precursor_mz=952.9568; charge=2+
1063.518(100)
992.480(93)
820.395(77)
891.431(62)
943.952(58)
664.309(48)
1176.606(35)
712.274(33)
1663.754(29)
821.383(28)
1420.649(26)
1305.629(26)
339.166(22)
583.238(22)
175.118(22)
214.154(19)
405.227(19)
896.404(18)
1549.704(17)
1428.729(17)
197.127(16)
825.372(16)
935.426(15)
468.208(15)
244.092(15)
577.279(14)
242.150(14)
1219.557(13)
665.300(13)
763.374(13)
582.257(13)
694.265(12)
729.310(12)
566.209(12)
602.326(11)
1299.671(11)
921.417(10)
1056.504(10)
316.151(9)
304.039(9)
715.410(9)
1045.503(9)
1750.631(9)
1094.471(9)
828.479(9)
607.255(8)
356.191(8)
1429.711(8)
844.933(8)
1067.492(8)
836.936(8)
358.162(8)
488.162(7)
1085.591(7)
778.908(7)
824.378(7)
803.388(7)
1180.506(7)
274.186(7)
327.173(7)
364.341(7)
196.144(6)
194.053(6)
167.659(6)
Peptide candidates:
1) QLNEDELATAGVSGDMVR	99%
Modified residues: none; Molecular formula: C77H129N23O31S; Explained intensity: 66%; Backbone bonds with an ion: 13 of 17; Protein: PLP-dependent transferase (JAZ07_24665, A0A9E4N8I7); Position in protein: 123-140; Observed mass: 1903.899 Da; Order not shown by the fragments: Q1-L2, E4-E6, G14-D15
Identified fragments: 1063.518 is y11; 992.480 is y10; 820.395 is y8; 891.431 is y9; 943.952 is p-H2O^2; 664.309 is y6; 1176.606 is y12; 712.274 is b6-NH3; 1663.754 is y16; 339.166 is b3-NH3; 583.238 is b5-NH3; 175.118 is y1; 214.154 is a2; 405.227 is y3; 896.404 is b8-NH3; 1549.704 is y15; 468.208 is b4-NH3; 244.092 is NE internal; 577.279 is y5; 242.150 is b2; 763.374 is y7; 1045.503 is y11-H2O; 356.191 is b3; 1067.492 is b10-H2O; 358.162 is DEL internal; 488.162 is NEDE internal; 824.378 is b7-H2O; 274.186 is y2

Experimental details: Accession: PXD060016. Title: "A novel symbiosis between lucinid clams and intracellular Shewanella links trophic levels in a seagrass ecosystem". The sample: organism: Loripes orbiculatus with symbionts (Candidatus Thiodiazotropha taylori, Shewanella sp.); material: gill tissue; setting: intertidal seagrass sediment. The protein sample was treated with trypsin for digestion. The instrument in this experiment was Q Exactive HF; ions were fragmented by HCD.